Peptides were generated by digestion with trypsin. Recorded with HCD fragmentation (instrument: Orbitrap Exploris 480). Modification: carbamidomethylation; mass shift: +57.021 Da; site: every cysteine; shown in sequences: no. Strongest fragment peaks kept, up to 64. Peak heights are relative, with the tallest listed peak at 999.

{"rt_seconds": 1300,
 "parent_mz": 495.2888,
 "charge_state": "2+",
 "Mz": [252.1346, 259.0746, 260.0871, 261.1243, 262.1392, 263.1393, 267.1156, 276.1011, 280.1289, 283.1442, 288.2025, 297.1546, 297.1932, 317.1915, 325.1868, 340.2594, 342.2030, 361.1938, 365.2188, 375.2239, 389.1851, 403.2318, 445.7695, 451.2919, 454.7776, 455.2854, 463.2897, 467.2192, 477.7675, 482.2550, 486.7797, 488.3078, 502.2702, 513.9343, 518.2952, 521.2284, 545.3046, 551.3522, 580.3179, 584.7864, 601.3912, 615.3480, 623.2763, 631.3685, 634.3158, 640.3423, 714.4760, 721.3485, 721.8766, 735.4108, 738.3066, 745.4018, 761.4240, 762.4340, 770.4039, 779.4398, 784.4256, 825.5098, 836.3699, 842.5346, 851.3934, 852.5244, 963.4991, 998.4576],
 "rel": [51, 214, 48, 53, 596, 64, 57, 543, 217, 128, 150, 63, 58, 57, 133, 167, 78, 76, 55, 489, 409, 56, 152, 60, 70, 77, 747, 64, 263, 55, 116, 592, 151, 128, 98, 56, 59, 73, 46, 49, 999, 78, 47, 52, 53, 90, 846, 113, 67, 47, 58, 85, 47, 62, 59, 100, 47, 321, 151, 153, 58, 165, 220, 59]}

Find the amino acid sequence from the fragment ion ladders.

Neutral mass 988.563 Da (precursor m/z 495.2888, 2+).

y ladder as read from the C-terminus, with water plus a proton (19.018) as the base:
y2 262.1392: +243.1214 = possibly D + K, or R + S (order not shown)
y3 375.2239: +113.0847 = L/I
y4 488.3078: +113.0839 = L/I
y5 601.3912: +113.0834 = L/I
y6 714.4760: +113.0848 = L/I
y7 842.5346: +128.0586 = Q
From the last y ion to the whole peptide (MH+): 147.04 = M(+15.99)

Reading the b ions from the N-terminus, with a proton (1.007) as the start:
b2 276.1011: +275.0938 = possibly M(+15.99) + Q (order not shown)
b3 389.1851: +113.0840 = L/I
b4 502.2702: +113.0851 = L/I
b5 615.3480: +113.0778 = L/I
Beyond the last b ion, up to the whole peptide (MH+, less water): 356.21 = an unread stretch

These singly charged ions give only part of the sequence: M[Oxidation]QLLLL(243.1214 Da). I and L are not distinguished.

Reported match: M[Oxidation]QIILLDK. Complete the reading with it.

DK weighs 243.122, for the gap of 243.1214.
Peptide mass: 988.563 Da (calculated).

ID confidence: confident, 99%
Annotated peaks: 259.0746 b2-NH3, 262.1392 y2, 276.1011 b2, 325.1868 b3-CH4SO, 340.2594 internal IIL, 342.2030 internal LLD, 361.1938 a3, 375.2239 y3, 389.1851 b3, 455.2854 internal ILLD, 463.2897 parent-CH4SO++, 486.7797 parent-NH3++, 488.3078 y4, 502.2702 b4, 551.3522 b5-CH4SO, 601.3912 y5, 615.3480 b5, 714.4760 y6, 825.5098 y7-NH3, 842.5346 y7